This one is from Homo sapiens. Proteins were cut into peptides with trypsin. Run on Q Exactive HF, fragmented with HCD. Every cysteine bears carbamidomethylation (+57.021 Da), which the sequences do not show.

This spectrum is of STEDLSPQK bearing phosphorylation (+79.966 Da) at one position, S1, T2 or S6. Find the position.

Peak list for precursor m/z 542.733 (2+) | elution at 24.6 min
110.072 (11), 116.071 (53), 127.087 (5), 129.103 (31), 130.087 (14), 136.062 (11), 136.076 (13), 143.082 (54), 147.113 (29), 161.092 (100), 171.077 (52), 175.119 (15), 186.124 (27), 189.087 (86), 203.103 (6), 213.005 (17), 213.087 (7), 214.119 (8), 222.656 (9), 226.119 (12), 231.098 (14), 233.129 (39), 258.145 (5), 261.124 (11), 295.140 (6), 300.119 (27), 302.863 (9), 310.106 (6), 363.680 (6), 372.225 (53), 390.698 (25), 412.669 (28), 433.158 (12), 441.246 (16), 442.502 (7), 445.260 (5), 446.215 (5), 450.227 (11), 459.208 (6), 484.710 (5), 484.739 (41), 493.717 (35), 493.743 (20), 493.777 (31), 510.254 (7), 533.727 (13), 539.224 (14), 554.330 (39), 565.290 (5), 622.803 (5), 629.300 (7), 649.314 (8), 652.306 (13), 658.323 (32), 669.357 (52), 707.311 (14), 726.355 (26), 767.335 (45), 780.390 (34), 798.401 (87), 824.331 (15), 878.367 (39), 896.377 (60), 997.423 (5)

Putting the modification on S6 matches b2 at 189.087, y6 at 767.335 and y7 at 896.377; putting it on T2 does not. Agreement with b2 at 189.087, y6 at 767.335 and y7 at 896.377 is found for S6 but not for S1. Position of the modification: S6. Written out: STEDLS[+79.9663]PQK.

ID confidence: 0.99
Labelled peaks: y1-H2O = 129.103, y1-NH3 = 130.087, y1 = 147.113, a2 = 161.092, b2-H2O = 171.077, b2 = 189.087, int. TE-CO = 203.103, int. TE-H2O = 213.087, int. PQ = 226.119, int. TE = 231.098, y2-NH3 = 258.145, b3-H2O = 300.119, y3 = 372.225, b4 = 433.158, y4-H3PO4 = 441.246, y8-H3PO4++ = 450.227, int. TEDL = 459.208, p-H3PO4++ = 493.743, p-H2O++ = 533.727, y4 = 539.224, y5-H3PO4 = 554.330, y5 = 652.306, y6-H3PO4 = 669.357, y6 = 767.335, y7-H3PO4 = 798.401, y7-H2O = 878.367, y7 = 896.377, y8 = 997.423